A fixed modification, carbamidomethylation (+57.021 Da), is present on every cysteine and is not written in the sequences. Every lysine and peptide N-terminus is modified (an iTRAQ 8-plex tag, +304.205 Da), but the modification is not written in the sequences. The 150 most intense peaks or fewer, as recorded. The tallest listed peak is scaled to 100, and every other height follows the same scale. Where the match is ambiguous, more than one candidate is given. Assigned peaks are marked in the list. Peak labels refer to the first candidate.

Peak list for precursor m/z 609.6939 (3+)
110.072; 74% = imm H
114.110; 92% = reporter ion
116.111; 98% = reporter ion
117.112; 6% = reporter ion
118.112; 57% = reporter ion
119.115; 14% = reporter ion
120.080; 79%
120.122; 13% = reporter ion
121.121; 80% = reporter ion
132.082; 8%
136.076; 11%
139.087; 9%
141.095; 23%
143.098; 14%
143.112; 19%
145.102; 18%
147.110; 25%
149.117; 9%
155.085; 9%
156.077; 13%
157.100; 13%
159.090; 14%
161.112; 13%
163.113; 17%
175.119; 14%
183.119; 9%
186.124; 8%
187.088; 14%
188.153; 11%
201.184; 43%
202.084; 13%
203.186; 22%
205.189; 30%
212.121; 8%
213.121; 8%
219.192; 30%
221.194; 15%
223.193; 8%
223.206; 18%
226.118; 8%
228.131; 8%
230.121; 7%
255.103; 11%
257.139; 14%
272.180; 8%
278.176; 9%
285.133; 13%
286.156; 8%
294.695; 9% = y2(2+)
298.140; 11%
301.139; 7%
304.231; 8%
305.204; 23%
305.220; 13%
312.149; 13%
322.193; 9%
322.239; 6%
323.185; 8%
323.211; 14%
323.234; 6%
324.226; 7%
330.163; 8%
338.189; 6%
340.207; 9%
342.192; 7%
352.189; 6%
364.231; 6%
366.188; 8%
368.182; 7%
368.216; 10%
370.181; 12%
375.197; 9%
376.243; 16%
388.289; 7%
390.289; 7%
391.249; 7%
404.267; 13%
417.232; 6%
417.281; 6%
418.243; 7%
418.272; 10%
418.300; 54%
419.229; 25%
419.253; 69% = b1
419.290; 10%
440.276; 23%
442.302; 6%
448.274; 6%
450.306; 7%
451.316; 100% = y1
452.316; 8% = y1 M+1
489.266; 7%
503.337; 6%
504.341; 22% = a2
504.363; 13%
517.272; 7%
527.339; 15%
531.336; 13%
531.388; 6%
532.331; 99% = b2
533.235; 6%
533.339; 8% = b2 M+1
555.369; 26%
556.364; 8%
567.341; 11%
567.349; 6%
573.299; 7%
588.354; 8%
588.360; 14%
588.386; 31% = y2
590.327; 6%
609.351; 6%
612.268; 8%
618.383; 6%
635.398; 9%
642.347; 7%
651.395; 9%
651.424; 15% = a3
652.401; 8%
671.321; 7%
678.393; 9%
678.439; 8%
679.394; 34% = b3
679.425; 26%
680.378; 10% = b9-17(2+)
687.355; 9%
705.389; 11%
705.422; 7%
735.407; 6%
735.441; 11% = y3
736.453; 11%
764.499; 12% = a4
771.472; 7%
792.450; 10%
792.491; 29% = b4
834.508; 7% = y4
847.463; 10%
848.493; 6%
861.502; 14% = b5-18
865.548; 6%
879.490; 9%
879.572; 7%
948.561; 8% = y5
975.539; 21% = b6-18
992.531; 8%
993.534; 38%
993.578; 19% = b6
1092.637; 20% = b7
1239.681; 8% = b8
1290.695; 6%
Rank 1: NLFLSNVFHK (confident, 99%)
Modifications: only the fixed ones
Elemental formula: C72[13C]14H135N21[15N]2O20
Theoretical neutral mass: 1826.0664 Da
Backbone bonds with an ion: 9 of 9
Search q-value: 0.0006
Protein: Serpin B10 (SERPINB10, A0ABI7X796)
Position in protein: 329-338
Protein's organism: Felis catus
Order not fixed by the main ion series: none

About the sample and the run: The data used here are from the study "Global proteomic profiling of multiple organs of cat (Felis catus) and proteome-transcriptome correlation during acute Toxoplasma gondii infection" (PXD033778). The biological source of the sample is Felis catus. Sample conditions: time: 7 days post-infection. The peptides come from proteins digested with trypsin. Recorded on TripleTOF 5600.